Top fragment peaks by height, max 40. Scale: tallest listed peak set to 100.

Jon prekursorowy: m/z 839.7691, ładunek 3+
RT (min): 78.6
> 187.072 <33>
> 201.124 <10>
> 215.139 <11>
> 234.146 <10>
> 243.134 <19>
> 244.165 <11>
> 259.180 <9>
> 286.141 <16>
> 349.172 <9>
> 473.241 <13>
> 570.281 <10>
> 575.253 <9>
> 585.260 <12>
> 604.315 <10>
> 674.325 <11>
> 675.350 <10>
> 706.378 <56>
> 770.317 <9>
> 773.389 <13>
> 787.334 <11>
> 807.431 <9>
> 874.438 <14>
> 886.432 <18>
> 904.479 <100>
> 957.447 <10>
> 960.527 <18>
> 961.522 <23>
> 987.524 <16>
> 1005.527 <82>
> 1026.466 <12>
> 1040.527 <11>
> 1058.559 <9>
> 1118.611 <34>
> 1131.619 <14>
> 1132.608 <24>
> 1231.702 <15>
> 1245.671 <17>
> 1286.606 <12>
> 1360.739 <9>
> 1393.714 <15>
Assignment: DAVGGNAMAVASLELITPTPFLDSK
Certainty: firm
Next best: none close
Modifications: none | Molecular formula: C111H181N27O37S | Calculated monoisotopic mass: 2516.2832 Da | Mass error: +0.9 ppm | Explained intensity: 68% | Protein match: Outer membrane protein assembly factor BamA (bamA, Q7N8N9) | Protein positions: 688-712 | Organism: Photorhabdus laumondii | Observed mass: 2516.285 Da | Order not fixed by the main ion series: D1-A2, G4-A7, M8-A9, V10-A11, S12-L13, P20-L22, S24-K25
Interpreted peaks: b2 (187.072); internal SL (201.124); internal IT (215.139); y2 (234.146); internal LE (243.134); b3 (286.141); y3 (349.172); internal PFLD (473.241); b7 (585.260); y6 (706.378); b9-NH3 (770.317); b9 (787.334); y7 (807.431); y8 (904.479); b11 (957.447); y9-H2O (987.524); y9 (1005.527); b12-H2O (1026.466); y10 (1118.611); y11 (1231.702); b14 (1286.606); y12 (1360.739)

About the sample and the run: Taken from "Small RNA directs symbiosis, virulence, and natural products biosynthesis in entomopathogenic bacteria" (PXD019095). The sample was prepared from Photorhabdus laumondii. Digestion of the proteins employed trypsin. What were the spectra measured on? Q Exactive.